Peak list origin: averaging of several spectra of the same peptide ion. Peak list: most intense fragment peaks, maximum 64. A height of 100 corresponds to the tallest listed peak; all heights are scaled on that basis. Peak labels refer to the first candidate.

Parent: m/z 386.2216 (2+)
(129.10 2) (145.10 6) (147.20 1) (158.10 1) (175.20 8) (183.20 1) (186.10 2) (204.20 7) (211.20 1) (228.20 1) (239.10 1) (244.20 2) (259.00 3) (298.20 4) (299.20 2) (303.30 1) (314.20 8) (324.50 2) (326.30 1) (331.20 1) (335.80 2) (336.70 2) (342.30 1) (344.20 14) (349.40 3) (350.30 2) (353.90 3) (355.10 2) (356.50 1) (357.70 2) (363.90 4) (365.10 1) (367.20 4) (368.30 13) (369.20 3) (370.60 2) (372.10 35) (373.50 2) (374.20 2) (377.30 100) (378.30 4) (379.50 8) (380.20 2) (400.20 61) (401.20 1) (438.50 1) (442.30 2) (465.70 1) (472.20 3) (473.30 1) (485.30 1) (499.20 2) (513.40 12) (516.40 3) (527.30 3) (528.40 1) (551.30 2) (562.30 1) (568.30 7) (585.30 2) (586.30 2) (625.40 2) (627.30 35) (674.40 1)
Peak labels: 204.20 (y2); 400.20 (y4); 513.40 (y5); 627.30 (y6); 314.20 (y6²⁺); 357.70 (y7²⁺); 145.10 (b2); 259.00 (b3); 372.10 (b4); 568.30 (b6); 551.30 (b6-NH3); 344.20 (a4); 377.30 (prec-H2O²⁺); 401.20 (y4 iso1)
Candidates, best first:
- GSNIPVGK (0.99)
Modifications: none
Molecular formula: C33H58N10O11
Matched intensity: 71%
From protein: Probable pyruvate dehydrogenase protein X component, mitochondrial (SPCC1259.09c, O94709)
Taxon: Schizosaccharomyces pombe
Order taken from the database: P5-V6, G7-K8

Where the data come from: The sample was sourced from Schizosaccharomyces pombe. Fragmentation: CID. Fragment masses are of low resolution, good to about 0.5 m/z.